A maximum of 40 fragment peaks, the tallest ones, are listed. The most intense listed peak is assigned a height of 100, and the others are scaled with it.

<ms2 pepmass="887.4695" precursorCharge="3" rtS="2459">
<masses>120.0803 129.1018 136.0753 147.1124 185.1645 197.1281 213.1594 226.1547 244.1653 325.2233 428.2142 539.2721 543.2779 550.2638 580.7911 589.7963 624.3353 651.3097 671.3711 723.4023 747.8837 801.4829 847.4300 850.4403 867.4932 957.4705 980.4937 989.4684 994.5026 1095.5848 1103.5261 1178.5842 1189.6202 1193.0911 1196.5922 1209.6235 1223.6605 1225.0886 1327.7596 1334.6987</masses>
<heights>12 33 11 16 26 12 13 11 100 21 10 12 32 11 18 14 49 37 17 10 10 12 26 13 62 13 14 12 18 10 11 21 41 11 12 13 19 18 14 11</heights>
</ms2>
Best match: [Acetyl]-LQEHTPVFTTIQGAEVPVKPSDPK
Confidence: likely
Peak assignments: 147.1124 y1; 244.1653 y2; 543.2779 y5; 671.3711 y6; 867.4932 y8; 1223.6605 y12; 550.2638 b4; 651.3097 b5; 847.4300 b7; 994.5026 b8; 1196.5922 b10; 747.8837 b13²⁺; 129.1018 y1-H2O; 226.1547 y2-H2O; 428.2142 y4-H2O; 1334.6987 y13-NH3; 539.2721 b9-H2O²⁺; 1178.5842 b10-H2O; 589.7963 b10-H2O²⁺; 197.1281 internal-PV; 325.2233 internal-PVK; 624.3353 internal-PVKPSD; 120.0803 immonium F

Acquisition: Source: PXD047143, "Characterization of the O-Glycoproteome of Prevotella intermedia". The sample is from Prevotella intermedia ATCC 25611 = DSM 20706. Sample conditions: strain: ATCC 25611. enzyme=trypsin. Acquisition was done on Orbitrap Fusion Lumos.